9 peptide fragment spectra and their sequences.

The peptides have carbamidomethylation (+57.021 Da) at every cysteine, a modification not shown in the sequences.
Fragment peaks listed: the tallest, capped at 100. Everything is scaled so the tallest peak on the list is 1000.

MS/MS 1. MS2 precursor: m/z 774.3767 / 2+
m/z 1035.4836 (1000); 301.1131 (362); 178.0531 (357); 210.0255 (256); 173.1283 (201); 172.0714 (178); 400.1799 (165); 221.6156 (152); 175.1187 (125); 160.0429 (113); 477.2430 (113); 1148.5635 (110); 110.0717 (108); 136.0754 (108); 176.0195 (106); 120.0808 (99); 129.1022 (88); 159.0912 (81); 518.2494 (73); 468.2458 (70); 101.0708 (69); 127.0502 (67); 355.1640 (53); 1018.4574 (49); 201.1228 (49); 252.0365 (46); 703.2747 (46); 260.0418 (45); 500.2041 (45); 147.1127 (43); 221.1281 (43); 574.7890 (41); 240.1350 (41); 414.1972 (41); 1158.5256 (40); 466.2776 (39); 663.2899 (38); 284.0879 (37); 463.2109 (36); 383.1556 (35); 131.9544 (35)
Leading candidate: GNEVLPGFAADSSAGR
Certainty: 90%
Precursor mass error: +0.8 ppm; Backbone bonds with an ion: 7 of 15
Fragment matches: 120.0808 Imm-F; 172.0714 b2; 175.1187 y1; 284.0879 b3-NH3; 301.1131 b3; 383.1556 b4-NH3; 400.1799 b4; 477.2430 y5; 518.2494 y11^2+; 574.7890 y12^2+; 1018.4574 y11-NH3; 1035.4836 y11; 1148.5635 y12; 1158.5256 b12

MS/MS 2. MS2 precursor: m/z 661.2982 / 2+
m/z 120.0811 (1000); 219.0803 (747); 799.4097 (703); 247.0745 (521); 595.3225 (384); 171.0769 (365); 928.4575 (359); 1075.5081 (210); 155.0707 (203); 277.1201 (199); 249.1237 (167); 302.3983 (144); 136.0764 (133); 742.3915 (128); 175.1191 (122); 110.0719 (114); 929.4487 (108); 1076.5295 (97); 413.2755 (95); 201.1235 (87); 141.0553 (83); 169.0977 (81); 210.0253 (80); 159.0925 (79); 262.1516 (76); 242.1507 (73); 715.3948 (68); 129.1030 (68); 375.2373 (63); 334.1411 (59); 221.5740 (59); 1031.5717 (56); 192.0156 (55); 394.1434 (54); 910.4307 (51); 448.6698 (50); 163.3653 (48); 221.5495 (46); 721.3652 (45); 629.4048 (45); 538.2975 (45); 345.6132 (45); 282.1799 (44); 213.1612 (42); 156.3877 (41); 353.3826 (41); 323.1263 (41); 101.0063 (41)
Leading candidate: DMFEGFGYLSR
Certainty: 99%
Precursor mass error: +0.7 ppm; Backbone bonds with an ion: 9 of 10
Fragment matches: 120.0811 Imm-F; 136.0764 Imm-Y; 175.1191 y1; 201.1235 internal-LS; 219.0803 a2; 247.0745 b2; 249.1237 internal-FE-CO; 262.1516 y2; 277.1201 internal-FE; 334.1411 internal-FEG; 375.2373 y3; 394.1434 b3; 538.2975 y4; 595.3225 y5; 742.3915 y6; 799.4097 y7; 910.4307 y8-H2O; 928.4575 y8; 1075.5081 y9

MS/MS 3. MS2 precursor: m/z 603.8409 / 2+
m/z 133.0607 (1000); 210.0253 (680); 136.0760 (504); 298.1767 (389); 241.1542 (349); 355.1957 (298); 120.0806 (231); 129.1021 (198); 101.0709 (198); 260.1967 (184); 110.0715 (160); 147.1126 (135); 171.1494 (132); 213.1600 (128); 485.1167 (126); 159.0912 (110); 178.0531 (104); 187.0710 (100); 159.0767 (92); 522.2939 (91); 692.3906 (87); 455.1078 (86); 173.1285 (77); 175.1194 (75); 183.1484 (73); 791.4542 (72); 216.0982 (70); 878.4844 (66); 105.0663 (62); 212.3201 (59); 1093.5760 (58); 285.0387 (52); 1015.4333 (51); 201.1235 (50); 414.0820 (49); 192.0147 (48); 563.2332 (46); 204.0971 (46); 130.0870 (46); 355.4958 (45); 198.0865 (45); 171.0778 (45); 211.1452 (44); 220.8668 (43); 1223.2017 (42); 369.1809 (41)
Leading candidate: ISQSVAVFDLK
Certainty: 99%
Precursor mass error: +1.4 ppm; Backbone bonds with an ion: 8 of 10
Fragment matches: 101.0709 Imm-Q; 120.0806 Imm-F; 129.1021 y1-H2O; 130.0870 y1-NH3; 147.1126 y1; 173.1285 a2; 201.1235 b2; 260.1967 y2; 522.2939 y4; 692.3906 y6; 791.4542 y7; 878.4844 y8; 1093.5760 y10

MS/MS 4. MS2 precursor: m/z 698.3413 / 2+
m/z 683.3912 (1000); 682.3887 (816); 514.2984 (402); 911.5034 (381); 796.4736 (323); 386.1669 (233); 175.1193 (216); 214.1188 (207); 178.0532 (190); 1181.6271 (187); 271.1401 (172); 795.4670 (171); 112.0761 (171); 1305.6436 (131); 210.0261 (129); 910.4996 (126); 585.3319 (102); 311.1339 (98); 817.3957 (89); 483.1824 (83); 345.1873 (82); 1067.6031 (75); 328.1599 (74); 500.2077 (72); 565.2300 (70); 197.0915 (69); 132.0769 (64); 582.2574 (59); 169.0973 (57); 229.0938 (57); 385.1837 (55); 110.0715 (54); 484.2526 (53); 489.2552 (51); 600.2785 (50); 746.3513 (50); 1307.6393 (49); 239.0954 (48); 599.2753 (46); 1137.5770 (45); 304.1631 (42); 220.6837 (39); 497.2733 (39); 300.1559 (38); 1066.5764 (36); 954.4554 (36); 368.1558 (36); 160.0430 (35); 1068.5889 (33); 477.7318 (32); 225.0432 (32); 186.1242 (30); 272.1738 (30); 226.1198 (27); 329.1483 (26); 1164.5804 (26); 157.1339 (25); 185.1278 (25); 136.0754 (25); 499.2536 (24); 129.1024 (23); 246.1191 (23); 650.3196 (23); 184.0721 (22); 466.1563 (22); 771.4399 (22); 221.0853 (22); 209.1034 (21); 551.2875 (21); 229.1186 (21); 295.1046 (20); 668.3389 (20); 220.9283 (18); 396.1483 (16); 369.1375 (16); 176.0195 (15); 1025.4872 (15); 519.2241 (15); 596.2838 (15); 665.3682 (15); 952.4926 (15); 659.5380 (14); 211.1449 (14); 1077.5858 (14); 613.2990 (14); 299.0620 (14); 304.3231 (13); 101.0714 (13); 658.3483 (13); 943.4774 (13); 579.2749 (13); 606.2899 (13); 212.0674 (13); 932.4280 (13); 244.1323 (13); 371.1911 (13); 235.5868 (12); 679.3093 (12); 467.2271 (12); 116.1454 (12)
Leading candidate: ALDAAHAAADAWGR
Certainty: 90%
Precursor mass error: -0.8 ppm; Backbone bonds with an ion: 8 of 13
Fragment matches: 110.0715 Imm-H; 157.1339 a2; 175.1193 y1; 185.1278 b2; 300.1559 b3; 371.1911 b4; 477.7318 y9^2+; 489.2552 y4; 606.2899 y12^2+; 650.3196 b7; 746.3513 y7; 817.3957 y8; 954.4554 y9; 1025.4872 y10

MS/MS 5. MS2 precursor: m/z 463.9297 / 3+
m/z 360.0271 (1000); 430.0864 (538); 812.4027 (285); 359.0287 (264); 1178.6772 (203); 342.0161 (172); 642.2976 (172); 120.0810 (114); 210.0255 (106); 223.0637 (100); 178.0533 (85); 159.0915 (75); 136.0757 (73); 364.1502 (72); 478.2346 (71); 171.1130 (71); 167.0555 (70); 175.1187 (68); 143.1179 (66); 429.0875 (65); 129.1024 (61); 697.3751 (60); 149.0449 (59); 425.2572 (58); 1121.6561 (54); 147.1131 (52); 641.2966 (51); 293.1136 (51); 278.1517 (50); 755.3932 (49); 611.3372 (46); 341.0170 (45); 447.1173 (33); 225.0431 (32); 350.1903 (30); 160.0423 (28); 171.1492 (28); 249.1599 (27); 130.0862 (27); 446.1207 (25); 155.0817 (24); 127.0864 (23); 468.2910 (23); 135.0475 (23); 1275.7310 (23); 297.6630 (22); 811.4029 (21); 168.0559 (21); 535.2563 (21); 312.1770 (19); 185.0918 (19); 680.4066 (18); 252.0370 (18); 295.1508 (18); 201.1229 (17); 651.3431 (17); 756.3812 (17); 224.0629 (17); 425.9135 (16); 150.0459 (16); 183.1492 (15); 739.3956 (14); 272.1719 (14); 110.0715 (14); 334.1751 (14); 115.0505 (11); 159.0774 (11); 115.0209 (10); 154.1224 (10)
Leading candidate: GGPGWVRPTPIPR
Certainty: 90%
Precursor mass error: -0.3 ppm; Backbone bonds with an ion: 7 of 12
Fragment matches: 115.0505 b2; 159.0915 Imm-W; 175.1187 y1; 272.1719 y2; 425.9135 y11^3+; 468.2910 y8^2+; 680.4066 y6; 1121.6561 y9; 1178.6772 y10; 1275.7310 y11

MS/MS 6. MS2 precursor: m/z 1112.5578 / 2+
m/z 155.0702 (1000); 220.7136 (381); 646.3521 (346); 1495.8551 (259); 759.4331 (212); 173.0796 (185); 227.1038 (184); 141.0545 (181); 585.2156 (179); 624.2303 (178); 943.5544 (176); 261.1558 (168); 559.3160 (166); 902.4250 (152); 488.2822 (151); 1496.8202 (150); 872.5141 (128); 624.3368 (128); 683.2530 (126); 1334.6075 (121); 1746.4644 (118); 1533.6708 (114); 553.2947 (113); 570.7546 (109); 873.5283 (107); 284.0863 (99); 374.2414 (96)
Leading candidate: [Gln->pyro-Glu]-QAEGDTGSPEVQVALLSANINK
Certainty: 90%
Precursor mass error: -0.4 ppm; Backbone bonds with an ion: 10 of 21
Fragment matches: 227.1038 internal-PE; 261.1558 y2; 374.2414 y3; 488.2822 y4; 553.2947 internal-PEVQV; 559.3160 y5; 585.2156 b6; 624.2303 b7-H2O; 624.3368 internal-PEVQVA; 646.3521 y6; 759.4331 y7; 872.5141 y8; 943.5544 y9; 1334.6075 b14-H2O; 1495.8551 y14

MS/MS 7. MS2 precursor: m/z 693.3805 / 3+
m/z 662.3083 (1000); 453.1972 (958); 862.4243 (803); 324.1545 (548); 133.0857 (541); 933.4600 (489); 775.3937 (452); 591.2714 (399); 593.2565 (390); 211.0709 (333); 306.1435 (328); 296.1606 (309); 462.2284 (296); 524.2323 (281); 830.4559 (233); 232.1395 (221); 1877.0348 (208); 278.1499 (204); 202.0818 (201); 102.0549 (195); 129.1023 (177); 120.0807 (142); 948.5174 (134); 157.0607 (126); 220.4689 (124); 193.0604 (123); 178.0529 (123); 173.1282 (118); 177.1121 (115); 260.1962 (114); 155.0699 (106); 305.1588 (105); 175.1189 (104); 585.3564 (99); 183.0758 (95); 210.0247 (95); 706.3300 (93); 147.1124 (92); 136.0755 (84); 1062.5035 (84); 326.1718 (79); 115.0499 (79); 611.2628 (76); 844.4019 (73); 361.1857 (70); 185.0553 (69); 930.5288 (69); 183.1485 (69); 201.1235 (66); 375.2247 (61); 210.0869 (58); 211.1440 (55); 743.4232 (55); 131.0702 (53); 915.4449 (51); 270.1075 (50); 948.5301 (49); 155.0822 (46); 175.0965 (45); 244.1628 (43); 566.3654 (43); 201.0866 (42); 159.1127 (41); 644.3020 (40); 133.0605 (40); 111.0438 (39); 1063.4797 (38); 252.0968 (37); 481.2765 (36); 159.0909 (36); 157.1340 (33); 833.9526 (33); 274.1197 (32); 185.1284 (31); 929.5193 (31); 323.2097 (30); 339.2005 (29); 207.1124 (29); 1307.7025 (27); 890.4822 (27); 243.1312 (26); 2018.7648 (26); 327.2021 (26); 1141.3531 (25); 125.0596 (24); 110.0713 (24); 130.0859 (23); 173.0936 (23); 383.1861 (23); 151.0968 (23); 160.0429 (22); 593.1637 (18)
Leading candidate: SNPLNRPGALEVSGTPIDLK
Certainty: 90%
Precursor mass error: +1.4 ppm; Backbone bonds with an ion: 10 of 19
Fragment matches: 102.0549 Imm-E; 129.1023 y1-H2O; 130.0859 y1-NH3; 147.1124 y1; 185.0553 b2-NH3; 202.0818 b2; 260.1962 y2; 375.2247 y3; 585.3564 y5; 743.4232 y7; 830.4559 y8; 833.9526 y16^2+; 890.4822 y17^2+; 929.5193 y9; 1877.0348 y18

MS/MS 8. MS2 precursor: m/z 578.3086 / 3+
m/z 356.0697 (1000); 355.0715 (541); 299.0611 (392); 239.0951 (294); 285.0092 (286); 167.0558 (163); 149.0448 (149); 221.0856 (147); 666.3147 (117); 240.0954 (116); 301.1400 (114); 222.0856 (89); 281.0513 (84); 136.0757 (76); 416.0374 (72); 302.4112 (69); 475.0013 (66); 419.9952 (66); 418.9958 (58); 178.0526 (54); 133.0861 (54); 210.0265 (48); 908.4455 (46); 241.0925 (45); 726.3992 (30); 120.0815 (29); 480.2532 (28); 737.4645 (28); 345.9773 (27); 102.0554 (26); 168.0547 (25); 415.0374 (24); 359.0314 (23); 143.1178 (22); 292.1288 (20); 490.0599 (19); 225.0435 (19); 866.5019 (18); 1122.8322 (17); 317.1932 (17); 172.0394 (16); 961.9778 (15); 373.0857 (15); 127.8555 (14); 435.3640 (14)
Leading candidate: VAEAIELVELGEYAAR
Certainty: 90%
Precursor mass error: -0.2 ppm; Backbone bonds with an ion: 5 of 15
Fragment matches: 102.0554 Imm-E; 136.0757 Imm-Y; 143.1178 a2; 317.1932 y3; 480.2532 y4; 666.3147 y6; 726.3992 b7; 908.4455 y8

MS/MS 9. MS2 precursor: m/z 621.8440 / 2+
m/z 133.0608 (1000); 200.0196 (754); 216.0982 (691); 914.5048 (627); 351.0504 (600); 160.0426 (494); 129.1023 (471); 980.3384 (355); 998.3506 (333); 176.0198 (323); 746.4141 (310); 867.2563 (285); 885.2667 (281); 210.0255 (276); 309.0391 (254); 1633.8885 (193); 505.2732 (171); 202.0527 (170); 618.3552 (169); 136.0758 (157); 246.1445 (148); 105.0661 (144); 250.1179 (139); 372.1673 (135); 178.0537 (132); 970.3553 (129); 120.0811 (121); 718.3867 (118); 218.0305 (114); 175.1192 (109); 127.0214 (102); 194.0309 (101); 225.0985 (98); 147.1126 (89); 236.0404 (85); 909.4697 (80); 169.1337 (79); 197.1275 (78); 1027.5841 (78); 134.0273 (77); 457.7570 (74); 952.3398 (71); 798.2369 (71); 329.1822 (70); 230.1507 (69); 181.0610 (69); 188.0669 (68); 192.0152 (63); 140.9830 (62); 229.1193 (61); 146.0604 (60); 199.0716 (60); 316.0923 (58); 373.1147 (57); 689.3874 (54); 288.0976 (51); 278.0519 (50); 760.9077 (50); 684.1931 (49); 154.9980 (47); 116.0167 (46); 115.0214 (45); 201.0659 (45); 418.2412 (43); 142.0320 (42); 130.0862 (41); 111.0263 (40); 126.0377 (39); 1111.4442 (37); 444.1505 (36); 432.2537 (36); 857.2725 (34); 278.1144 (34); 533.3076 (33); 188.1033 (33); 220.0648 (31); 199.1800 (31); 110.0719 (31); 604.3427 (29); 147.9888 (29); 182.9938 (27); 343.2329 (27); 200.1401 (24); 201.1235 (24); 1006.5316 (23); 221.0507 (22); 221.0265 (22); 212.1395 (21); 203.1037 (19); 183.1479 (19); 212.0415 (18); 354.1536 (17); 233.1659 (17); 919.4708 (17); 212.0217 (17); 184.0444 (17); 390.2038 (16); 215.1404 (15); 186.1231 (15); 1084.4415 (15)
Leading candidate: SQLPVNATGLSR
Certainty: 99%
Precursor mass error: +0.5 ppm; Backbone bonds with an ion: 7 of 11
Fragment matches: 175.1192 y1; 188.1033 a2; 199.0716 b2-NH3; 216.0982 b2; 329.1822 b3; 432.2537 y4; 457.7570 y9^2+; 533.3076 y5; 604.3427 y6; 718.3867 y7; 914.5048 y9; 1027.5841 y10

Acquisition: Protease used: trypsin. Mass spectrometer: Orbitrap Fusion. Fragment m/z values are singly charged equivalents where a charge could be assigned, and as recorded otherwise.